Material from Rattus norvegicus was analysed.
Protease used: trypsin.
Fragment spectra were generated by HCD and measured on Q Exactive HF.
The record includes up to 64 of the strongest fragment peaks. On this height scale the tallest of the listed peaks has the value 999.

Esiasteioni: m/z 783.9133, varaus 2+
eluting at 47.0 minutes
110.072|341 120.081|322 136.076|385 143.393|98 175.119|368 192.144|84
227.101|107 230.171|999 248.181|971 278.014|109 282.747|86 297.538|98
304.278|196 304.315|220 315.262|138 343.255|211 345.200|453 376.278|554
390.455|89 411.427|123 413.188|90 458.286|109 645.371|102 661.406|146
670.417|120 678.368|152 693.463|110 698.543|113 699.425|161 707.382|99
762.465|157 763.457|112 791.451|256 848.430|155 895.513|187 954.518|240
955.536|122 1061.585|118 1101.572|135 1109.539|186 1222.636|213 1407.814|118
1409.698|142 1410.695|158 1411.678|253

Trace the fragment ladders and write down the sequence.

The neutral mass of the precursor (m/z 783.9133, 2+) is 1565.812 Da.

y ladder as read from the C-terminus, with water plus a proton (19.018) as the base:
y1 175.119: +156.101 = R
y? 1109.539: +934.420 = a gap, not read here
y? 1222.636: +113.097 = L/I
Interval from the last y ion to the full peptide (MH+): 344.18 = D with the terminal +229.16

b fragments, read from the N-terminus, starting with one proton (1.007):
b1 345.200: +344.193 = D with the terminal +229.16
b2 458.286: +113.086 = L/I
b4 678.368: +220.082 = a gap, perhaps G + Y
b5 791.451: +113.083 = L/I
b6 954.518: +163.067 = Y
b7 1101.572: +147.054 = F
End of the b ladder to MH+ - H2O: 447.24 = a gap, not read here

From b 1101.572, y 175.119 and the neutral mass: 291.14 = a gap, perhaps Q + Y

Partial sequence: [TMT6plex]-DL<220.082>LYF<291.14>R. L is written for L/I.

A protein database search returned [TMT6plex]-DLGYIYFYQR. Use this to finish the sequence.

- GY: calculated 220.085, observed 220.082
- YQ: calculated 291.122, observed 291.14
Whole peptide: calculated 1565.808 Da, measured 1565.812.

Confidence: 99%
Peak labels: 230.171 [tag ion] | 345.200 [b1] | 136.076 [immonium Y] | 175.119 [y1] | 120.081 [immonium F] | 791.451 [b5] | 954.518 [b6] | 1222.636 [y9] | 1109.539 [y8] | 678.368 [b4] | 1101.572 [b7] | 763.457 [a5] | 458.286 [b2]